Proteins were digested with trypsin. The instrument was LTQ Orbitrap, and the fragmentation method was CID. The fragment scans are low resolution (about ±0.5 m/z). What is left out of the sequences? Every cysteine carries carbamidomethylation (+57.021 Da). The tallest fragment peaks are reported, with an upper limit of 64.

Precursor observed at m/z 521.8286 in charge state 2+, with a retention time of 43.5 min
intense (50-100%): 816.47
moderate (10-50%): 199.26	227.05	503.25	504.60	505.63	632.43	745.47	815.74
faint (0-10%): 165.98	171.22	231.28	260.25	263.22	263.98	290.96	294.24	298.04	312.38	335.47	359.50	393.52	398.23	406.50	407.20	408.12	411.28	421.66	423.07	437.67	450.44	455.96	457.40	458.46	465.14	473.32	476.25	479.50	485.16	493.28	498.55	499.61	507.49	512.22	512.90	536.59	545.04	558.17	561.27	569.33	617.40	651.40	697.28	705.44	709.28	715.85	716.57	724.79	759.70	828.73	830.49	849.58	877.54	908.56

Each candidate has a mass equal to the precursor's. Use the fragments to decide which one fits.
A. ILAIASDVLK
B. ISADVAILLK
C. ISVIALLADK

Select A (ILAIASDVLK). Matching the b and y ions to the spectrum gives 11 for A, 3 for B and 2 for C.

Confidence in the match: 98%
Matched peaks:
- y8, 816.47
- y7, 745.47
- b2, 227.05
- y6, 632.43
- a2, 199.26
- b4, 411.28
- y5, 561.27
- b6, 569.33
- y2, 260.25